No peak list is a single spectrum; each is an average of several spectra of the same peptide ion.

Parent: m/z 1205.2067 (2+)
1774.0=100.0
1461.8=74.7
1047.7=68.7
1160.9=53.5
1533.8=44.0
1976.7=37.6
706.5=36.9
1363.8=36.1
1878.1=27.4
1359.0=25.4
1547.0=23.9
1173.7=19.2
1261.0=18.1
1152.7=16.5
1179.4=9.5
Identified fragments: y7 1047.7; y8 1160.9; y10 1359.0; b12 1461.8; y12 1547.0
Top hit: (+304.21)-EVGDGTTSVVIVAAELLK(+304.21)
Confidence in the match: highly likely
Other candidates: n/a
Modifications: an iTRAQ 8-plex tag on the N-terminus and an iTRAQ 8-plex tag on K18 | Chemical formula: C93[13C]14H185N25[15N]2O34 | Bond coverage: 5 of 17

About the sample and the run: Source species: Arabidopsis thaliana. Precursor fragmentation: CID. Fragment masses are of low resolution, good to about 0.5 m/z.